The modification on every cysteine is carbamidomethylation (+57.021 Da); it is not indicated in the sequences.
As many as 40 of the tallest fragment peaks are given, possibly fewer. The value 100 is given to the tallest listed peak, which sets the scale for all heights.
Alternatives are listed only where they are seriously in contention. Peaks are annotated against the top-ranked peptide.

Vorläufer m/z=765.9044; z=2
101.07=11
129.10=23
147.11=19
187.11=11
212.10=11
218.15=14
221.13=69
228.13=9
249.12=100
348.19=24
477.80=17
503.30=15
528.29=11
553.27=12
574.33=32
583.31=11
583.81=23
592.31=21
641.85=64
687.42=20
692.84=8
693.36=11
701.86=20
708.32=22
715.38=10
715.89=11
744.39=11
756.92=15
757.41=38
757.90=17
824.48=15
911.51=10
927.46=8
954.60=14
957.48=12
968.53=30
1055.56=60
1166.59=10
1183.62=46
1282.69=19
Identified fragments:
immonium Q	101.07
y1-H2O	129.10
y1	147.11
a2	221.13
int(VQ)	228.13
b2	249.12
b3	348.19
y4	503.30
y10++	528.29
y5	574.33
y11-H2O++	583.31
y11-NH3++	583.81
y11++	592.31
y12++	641.85
y6	687.42
b13++	692.84
y13++	715.38
y13++ 13C	715.89
y7	824.48
y8	911.51
b9	957.48
y9	968.53
y10	1055.56
y11-NH3	1166.59
y11	1183.62
y12	1282.69
Peptide call: TFVQSGSHLAAREK, 99%
Formula: C66H107N21O21
Intensity explained: 76%
Cleavages seen: 11 of 13
Protein's organism: Homo sapiens
Precursor neutral mass: 1529.794 Da

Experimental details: The sample was prepared from Homo sapiens. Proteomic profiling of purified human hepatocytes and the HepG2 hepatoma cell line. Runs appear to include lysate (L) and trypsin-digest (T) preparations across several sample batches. Sample conditions: method: Q Exactive, LC-MS/MS. Fragmentation: HCD.